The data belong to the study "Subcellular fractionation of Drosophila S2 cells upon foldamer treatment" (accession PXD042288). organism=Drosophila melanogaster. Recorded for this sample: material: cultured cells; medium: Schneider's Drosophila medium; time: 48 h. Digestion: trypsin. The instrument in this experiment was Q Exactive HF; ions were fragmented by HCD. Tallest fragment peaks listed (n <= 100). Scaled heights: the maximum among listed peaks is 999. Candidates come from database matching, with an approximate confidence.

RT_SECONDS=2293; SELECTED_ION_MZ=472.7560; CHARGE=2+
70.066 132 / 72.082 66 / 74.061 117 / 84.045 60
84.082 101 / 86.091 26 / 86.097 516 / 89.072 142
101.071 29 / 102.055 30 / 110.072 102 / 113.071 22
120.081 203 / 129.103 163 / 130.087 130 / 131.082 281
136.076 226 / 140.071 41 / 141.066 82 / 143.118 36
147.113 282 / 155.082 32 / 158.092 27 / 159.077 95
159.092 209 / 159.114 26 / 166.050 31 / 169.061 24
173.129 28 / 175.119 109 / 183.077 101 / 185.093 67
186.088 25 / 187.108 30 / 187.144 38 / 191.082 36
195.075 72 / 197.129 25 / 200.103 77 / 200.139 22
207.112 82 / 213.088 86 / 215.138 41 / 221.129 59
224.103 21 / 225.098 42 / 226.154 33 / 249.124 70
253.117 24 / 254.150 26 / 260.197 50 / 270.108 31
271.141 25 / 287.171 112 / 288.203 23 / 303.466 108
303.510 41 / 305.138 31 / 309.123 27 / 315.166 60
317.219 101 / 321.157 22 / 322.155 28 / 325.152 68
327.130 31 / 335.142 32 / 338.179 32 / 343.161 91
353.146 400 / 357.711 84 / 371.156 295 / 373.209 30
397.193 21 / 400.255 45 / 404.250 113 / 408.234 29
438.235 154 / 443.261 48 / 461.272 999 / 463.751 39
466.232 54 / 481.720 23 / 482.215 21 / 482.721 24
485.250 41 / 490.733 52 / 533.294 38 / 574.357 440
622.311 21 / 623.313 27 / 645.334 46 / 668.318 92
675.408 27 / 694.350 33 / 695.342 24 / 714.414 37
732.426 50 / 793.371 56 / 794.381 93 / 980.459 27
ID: [-17.0265]-QTGTLGSGIK (99%)
Elemental formula: C40H69N11O15
Theoretical neutral mass: 943.4975 Da
Mass error: -0.0 ppm
Share of listed intensity explained: 59%
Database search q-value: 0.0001
Measured neutral mass: 943.497 Da
Residues whose order the peaks leave open: Q1-T2
Fragment assignments: y1 147.113, y2 260.197, y3 317.219, y4 404.250, y5 461.272, y6 574.357, y7 675.408, y8 732.426, b2 213.088, b3 270.108, b4 371.156, y1-H2O 129.103, y1-NH3 130.087, y5-H2O 443.261, y8-H2O 714.414, y8-H2O 2+ 357.711, y9-H2O 2+ 408.234, b2-H2O 195.075, b4-H2O 353.146, b5-H2O 466.232, a1 84.045, a2 185.093, a4 343.161, parent-H2O 2+ 463.751, int TG-CO 131.082, int TG-H2O 141.066, int TG 159.077, int TL-CO 187.144, int TL-H2O 197.129, int TL 215.138, int LGSG 315.166, int TGTL 373.209, immonium T 74.061, immonium K-NH3 84.082, immonium L/I 86.097, immonium Q 101.071